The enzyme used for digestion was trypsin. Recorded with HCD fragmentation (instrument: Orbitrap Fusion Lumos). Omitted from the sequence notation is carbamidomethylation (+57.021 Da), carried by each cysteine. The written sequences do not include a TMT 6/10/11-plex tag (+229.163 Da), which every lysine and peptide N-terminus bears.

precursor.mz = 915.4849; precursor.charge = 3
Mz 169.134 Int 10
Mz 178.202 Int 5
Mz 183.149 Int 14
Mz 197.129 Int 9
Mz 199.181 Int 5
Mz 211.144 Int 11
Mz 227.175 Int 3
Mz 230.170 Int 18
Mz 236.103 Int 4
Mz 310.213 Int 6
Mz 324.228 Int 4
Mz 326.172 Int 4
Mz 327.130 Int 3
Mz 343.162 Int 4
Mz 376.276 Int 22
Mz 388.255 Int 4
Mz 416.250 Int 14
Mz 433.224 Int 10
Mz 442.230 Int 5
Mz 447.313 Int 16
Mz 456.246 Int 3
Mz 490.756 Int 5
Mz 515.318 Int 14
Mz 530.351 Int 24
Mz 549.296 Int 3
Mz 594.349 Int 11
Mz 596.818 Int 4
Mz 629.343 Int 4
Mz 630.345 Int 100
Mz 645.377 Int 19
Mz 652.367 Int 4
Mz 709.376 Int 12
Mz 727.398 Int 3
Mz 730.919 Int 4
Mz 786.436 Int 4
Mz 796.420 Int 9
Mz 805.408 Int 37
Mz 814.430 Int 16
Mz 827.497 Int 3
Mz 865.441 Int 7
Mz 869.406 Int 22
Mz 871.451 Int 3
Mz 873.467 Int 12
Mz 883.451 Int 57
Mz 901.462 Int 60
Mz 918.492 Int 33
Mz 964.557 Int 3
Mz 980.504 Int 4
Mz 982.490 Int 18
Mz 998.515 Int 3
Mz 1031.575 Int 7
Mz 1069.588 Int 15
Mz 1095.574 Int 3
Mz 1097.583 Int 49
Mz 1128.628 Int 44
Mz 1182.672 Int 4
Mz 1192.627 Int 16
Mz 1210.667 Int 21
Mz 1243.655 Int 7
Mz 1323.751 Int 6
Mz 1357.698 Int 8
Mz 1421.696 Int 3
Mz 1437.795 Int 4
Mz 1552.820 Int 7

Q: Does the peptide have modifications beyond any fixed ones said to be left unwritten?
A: Yes, modified as follows: oxidation on M18.

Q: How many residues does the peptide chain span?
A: Residue count: 20.

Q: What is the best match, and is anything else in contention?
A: WVDPSSPVLLNDPILCDM(+15.99)AK, 99%

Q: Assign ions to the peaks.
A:
169.134,internal-PV-CO
183.149,internal-PI-CO
197.129,internal-PV
199.181,internal-LL-CO
211.144,internal-PI
227.175,internal-LL
230.170,tag ion
310.213,internal-PVL
324.228,internal-PIL
326.172,internal-DPI
327.130,internal-NDP
343.162,internal-LND
376.276,y1
388.255,a1
416.250,b1
447.313,y2
456.246,internal-LLND
515.318,b2
530.351,y3-CH4SO
594.349,y3
596.818,y8^2
630.345,b3
645.377,y4-CH4SO
652.367,internal-PVLLND
709.376,y4
727.398,b4
786.436,a5
796.420,b5-H2O
805.408,y5-CH4SO
814.430,b5
869.406,y5
873.467,a6
883.451,b6-H2O
901.462,b6
918.492,y6-CH4SO
980.504,b7-H2O
982.490,y6
998.515,b7
1031.575,y7-CH4SO
1069.588,a8
1095.574,y7
1097.583,b8
1128.628,y8-CH4SO
1182.672,a9
1192.627,y8
1210.667,b9
1243.655,y9-CH4SO
1323.751,b10
1357.698,y10-CH4SO
1421.696,y10
1437.795,b11
1552.820,b12

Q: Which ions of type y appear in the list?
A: y1, y2, y3, y4, y5, y6, y7, y8 and y10.

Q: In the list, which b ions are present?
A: b1, b2, b3, b4, b5, b6, b7, b8, b9, b10, b11 and b12.